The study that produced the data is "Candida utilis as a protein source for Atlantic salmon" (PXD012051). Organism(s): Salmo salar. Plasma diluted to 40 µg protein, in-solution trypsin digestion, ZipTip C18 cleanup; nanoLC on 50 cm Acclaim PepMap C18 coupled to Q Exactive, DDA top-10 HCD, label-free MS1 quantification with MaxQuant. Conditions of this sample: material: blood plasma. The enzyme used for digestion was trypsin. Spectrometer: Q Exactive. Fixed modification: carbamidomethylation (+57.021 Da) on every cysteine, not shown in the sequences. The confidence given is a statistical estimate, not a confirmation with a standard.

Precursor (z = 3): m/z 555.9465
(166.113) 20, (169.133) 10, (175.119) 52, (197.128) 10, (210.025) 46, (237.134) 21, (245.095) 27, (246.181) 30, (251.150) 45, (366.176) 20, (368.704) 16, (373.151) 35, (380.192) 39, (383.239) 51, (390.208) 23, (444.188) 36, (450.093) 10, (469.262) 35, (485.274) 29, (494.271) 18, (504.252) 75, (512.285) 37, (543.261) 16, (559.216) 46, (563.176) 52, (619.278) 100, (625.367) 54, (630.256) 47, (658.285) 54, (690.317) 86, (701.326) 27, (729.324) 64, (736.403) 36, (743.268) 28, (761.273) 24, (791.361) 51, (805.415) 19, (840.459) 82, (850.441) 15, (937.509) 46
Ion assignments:
246.181,y2
383.239,y3
512.285,y4
625.367,y5
840.459,y7
937.509,y8
469.262,y8^2
197.128,b2
543.261,b5
658.285,b6
729.324,b7
494.271,y4-H2O
736.403,y6-NH3
368.704,y6-NH3^2
169.133,a2
701.326,a7
366.176,internal-EHV
380.192,internal-LEH
444.188,internal-PM(+15.99)QA
559.216,internal-PM(+15.99)QAD
630.256,internal-PM(+15.99)QADA
What it could be:
- VPM(+15.99)QADAPSQLEHVK (confidence 98%)
Modifications: oxidation on M3 | Molecular formula: C71H116N20O24S | Theoretical neutral mass: 1664.8192 Da | Mass error: -0.9 ppm | Bonds covered: 9 of 14 | Protein match: Apolipoprotein A-I (APOA1, B5XBH3) | Location: 19-33 | Organism: Salmo salar | Neutral mass: 1664.818 Da | Peptide ends: one end was not made by the enzyme | Order taken from the database: V1-P2, M3-A5, S9-Q10, V14-K15